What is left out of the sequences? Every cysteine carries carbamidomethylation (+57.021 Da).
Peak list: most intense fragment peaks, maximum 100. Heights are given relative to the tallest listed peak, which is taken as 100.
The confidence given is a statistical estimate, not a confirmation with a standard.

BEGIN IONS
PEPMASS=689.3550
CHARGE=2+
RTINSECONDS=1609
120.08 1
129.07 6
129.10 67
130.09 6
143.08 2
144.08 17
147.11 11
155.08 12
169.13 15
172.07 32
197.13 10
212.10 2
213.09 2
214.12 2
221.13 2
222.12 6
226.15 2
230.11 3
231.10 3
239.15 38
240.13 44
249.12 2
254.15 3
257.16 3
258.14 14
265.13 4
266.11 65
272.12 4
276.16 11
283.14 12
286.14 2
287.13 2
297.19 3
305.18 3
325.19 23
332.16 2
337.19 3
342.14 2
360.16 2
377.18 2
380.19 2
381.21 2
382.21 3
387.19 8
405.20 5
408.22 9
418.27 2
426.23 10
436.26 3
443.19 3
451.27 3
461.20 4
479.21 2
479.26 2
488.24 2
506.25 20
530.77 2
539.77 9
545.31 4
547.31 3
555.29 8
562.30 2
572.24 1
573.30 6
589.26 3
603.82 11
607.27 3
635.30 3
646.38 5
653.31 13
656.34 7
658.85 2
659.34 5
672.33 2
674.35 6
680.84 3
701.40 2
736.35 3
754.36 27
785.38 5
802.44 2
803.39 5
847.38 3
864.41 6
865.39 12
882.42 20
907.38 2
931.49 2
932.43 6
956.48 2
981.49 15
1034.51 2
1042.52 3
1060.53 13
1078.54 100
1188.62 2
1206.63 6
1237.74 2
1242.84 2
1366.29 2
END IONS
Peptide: [+43.0058]-QKPVQTFTEEK
Chance of being right: 99%
Precursor error: +1.3 ppm
Share of listed intensity explained: 64%
Neutral mass: 1376.695 Da
Residues the ladder does not order: none
Explained peaks:
147.11  y1
276.16  y2
405.20  y3
506.25  y4
653.31  y5
754.36  y6
882.42  y7
981.49  y8
1078.54  y9
539.77  y9^2
1206.63  y10
603.82  y10^2
172.07  b1
129.10  y1-H2O
130.09  y1-NH3
258.14  y2-H2O
387.19  y3-H2O
488.24  y4-H2O
635.30  y5-H2O
736.35  y6-H2O
864.41  y7-H2O
865.39  y7-NH3
1060.53  y9-H2O
530.77  y9-H2O^2
1188.62  y10-H2O
283.14  b2-NH3
380.19  b3-NH3
479.26  b4-NH3
956.48  b8-NH3
144.08  a1
680.84  precursor-NH3^2
169.13  internal-PV-CO
197.13  internal-PV
212.10  internal-QT-H2O
213.09  internal-TE-H2O
221.13  internal-TF-CO
226.15  internal-KP
230.11  internal-QT
231.10  internal-TE
249.12  internal-TF
325.19  internal-PVQ
377.18  internal-QTF
426.23  internal-PVQT
479.21  internal-TFTE
573.30  internal-PVQTF
674.35  internal-PVQTFT
120.08  imm(F)

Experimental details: Organism(s): Homo sapiens. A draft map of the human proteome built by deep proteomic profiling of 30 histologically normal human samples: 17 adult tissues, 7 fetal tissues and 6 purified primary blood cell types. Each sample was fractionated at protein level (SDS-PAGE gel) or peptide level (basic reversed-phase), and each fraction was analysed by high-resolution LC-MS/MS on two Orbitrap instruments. Digested with trypsin. Spectra were acquired by HCD fragmentation.